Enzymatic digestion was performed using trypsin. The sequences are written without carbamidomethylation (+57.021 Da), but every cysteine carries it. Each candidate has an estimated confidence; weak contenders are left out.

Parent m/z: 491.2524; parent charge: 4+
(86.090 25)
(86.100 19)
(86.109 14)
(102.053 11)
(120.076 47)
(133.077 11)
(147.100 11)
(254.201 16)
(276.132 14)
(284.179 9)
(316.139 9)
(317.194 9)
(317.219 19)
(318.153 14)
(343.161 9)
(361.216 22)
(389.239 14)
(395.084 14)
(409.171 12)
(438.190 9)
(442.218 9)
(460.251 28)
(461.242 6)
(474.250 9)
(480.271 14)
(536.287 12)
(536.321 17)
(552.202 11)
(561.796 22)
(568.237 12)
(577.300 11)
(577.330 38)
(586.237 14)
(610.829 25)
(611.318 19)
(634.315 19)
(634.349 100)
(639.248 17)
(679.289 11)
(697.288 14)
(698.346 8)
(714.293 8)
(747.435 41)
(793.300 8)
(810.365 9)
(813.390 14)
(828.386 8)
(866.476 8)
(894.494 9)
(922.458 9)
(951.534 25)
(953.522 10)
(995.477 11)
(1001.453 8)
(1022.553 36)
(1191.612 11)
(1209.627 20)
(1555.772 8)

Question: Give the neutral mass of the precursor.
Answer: 1960.980 Da, where the mass equals 4 times (m/z − 1.00728).

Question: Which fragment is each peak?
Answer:
317.22 → y3
480.27 → y4
577.33 → y5
634.35 → y6
747.44 → y7
894.49 → y8
951.53 → y9
1022.55 → y10
586.24 → b5
714.29 → b7
568.24 → b5-H2O
639.25 → b6-H2O
697.29 → b7-NH3
810.37 → b8-NH3
922.46 → b9-H2O
102.05 → a1
276.13 → int. AGF
343.16 → int. DLN

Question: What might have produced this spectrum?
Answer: EDLNNAGLIAGFIGPYGLK
Chance of being right: 99%

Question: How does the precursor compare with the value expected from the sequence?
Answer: -23.1 ppm, based on a calculated m/z of 491.2637.

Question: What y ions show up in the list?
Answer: y3, y4, y5, y6, y7, y8, y9 and y10.

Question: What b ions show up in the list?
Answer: b5 and b7.